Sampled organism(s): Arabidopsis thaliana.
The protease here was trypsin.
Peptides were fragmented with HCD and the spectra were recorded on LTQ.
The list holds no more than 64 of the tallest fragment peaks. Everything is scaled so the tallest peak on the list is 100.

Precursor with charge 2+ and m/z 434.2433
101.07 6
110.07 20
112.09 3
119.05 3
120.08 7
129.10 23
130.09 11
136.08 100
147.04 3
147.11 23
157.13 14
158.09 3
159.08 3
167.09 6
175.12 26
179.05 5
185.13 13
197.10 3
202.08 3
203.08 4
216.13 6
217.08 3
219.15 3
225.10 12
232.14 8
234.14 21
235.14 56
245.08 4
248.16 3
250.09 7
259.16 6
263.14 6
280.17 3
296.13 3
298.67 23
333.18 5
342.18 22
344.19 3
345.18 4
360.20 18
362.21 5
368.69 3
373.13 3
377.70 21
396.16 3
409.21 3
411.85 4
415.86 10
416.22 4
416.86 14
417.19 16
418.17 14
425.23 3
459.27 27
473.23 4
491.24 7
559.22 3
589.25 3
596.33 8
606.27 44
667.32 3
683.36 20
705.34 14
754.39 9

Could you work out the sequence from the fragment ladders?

Precursor: m/z 434.2433; charge: 2+; neutral mass: 866.472 Da.

From a start of water plus a proton (19.018), the y ions read from the C-terminal end:
y1 175.12: +156.10 = R
y3 360.20: +185.08 = tentatively A + N, or G + Q, order unknown
y4 459.27: +99.07 = V
y5 596.33: +137.06 = H
y6 683.36: +87.03 = S
y7 754.39: +71.03 = A
Delta mass, final y ion to intact peptide (MH+): 113.09 = L/I

Partial sequence: LASHV[185.08 Da]R. L is written for L/I.

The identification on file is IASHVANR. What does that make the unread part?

AN weighs 185.080, for the gap of 185.08.
Peptide mass: 866.472 Da (calculated).

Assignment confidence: 0.99
Interpreted peaks: y4 (459.27), y1 (175.12), y5 2+ (298.67), y6 2+ (342.18), y7 2+ (377.70), y6 (683.36), H immonium (110.07), y3 (360.20), a2 (157.13), b2 (185.13), y7 (754.39), y5 (596.33), y6-H2O 2+ (333.18), y1-NH3 (158.09), y7-H2O 2+ (368.69), R-NH3 immonium (112.09)